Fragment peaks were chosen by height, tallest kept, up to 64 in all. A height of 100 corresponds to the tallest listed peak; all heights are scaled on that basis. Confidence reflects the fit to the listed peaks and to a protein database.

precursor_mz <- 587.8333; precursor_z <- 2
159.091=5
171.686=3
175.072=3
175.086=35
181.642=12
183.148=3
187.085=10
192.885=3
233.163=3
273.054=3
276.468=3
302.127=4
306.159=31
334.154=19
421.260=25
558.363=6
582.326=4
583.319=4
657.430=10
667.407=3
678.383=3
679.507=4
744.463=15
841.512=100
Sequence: FWPSVGQLLK (confidence 0.90)
Modifications: none; Theoretical neutral mass: 1173.6546 Da; Mass error: -2.2 ppm; Bonds covered: 4 of 9; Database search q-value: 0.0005; Protein: Calcium permeable stress-gated cation channel 1 (CSC1, Q06538); Position in protein: 469-478; Taxon: Saccharomyces cerevisiae; Order taken from the database: F1-W2, G6-K10
Fragment annotation: y8 at 841.512, a2 at 306.159, y8(2+) at 421.260, b2 at 334.154, y7 at 744.463, y6 at 657.430, y5 at 558.363, immonium W at 159.091, internal-PSVGQL at 582.326

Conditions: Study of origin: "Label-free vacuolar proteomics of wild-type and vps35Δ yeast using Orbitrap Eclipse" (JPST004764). Taxon: Saccharomyces cerevisiae. Digestion protease: trypsin. Precursors were fragmented using HCD; instrument: Orbitrap Eclipse.